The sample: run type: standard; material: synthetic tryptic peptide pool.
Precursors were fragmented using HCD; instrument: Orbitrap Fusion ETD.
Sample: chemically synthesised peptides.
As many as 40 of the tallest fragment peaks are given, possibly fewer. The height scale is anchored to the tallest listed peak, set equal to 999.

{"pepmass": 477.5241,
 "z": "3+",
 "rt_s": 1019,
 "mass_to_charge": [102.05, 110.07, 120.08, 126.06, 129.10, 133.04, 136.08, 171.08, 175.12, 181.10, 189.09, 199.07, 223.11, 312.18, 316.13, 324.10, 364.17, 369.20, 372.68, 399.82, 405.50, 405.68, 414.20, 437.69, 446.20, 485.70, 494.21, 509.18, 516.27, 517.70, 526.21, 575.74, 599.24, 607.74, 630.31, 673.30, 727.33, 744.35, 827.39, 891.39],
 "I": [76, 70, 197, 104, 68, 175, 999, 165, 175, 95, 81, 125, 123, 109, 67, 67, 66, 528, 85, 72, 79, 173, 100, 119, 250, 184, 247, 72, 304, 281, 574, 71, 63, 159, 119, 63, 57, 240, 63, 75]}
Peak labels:
m/z 102.05: a1
m/z 110.07: H immonium
m/z 120.08: F immonium
m/z 133.04: C(cam) immonium
m/z 136.08: Y immonium
m/z 175.12: y1
m/z 189.09: a2
m/z 199.07: b2-H2O
m/z 312.18: y2
m/z 324.10: int(YC[+57.0215])
m/z 364.17: y6-NH3 2+
m/z 369.20: y3
m/z 372.68: y6 2+
m/z 405.50: y9 3+
m/z 414.20: y7-CH4SO 2+
m/z 437.69: y7-NH3 2+
m/z 446.20: y7 2+
m/z 494.21: y8-CH4SO 2+
m/z 516.27: y4
m/z 517.70: y8-NH3 2+
m/z 526.21: y8 2+
m/z 575.74: y9-CH4SO 2+
m/z 599.24: y9-NH3 2+
m/z 607.74: y9 2+
m/z 630.31: y5
m/z 744.35: y6
m/z 827.39: y7-CH4SO
m/z 891.39: y7
Putative IDs:
- ESYC[+57.0215]M[+15.9949]NNFGHR | 99%
Precursor mass error: +0.1 ppm
Intensity explained: 82%
Bonds covered: 9 of 10
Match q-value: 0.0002